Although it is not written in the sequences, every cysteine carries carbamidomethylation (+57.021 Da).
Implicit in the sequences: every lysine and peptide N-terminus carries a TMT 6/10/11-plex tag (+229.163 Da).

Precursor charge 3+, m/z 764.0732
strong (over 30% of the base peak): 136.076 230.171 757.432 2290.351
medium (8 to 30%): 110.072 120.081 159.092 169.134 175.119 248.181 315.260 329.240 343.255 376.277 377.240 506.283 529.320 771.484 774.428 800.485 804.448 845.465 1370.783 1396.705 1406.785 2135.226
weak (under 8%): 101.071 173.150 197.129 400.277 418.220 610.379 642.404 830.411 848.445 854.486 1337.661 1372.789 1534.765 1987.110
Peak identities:
175.119: y(1) +R
774.428: y(6)
845.465: y(7) +A
1337.661: y(11)
329.240: b(1) +V
400.277: b(2) +A
529.320: b(3) +E
642.404: b(4) +L
757.432: b(5) +D
854.486: b(6) +P
101.071: immonium Q
136.076: immonium Y
159.092: immonium W
230.171: cleaved tag
Likeliest peptide: VAELDPVNSYQAWQLATR
How sure: 99%
Not ruled out: n/a
PTMs: only the fixed ones
Formula: C100[13C]4H161N26[15N]O31
Monoisotopic mass: 2289.1956 Da
Precursor mass error: +0.9 ppm
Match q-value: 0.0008
Protein: Zinc finger protein 516 (ZNF516, Q92618)
Position in protein: 407-424
Precursor neutral mass: 2289.198 Da
Residues whose order the peaks leave open: N8-Q11, W13-T17

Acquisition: Sample origin: Homo sapiens. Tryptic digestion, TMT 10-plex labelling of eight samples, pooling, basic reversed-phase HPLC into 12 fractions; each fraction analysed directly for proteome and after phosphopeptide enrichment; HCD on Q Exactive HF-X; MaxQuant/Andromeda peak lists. Experimental condition: strain: iPSC line with NKX2-1 GFP and SFTPC tdTomato reporters; material: iPSC-derived alveolar epithelial type 2 cells; genotype: doxycycline-inducible KRAS G12D in AAVS1; extract: whole proteome; tmt mix: doxycycline vs vehicle. Proteins were cut into peptides with trypsin. Acquired on Q Exactive HF-X. Peaks come from MaxQuant's processed lists, in which most multiply charged fragments are given as 1+.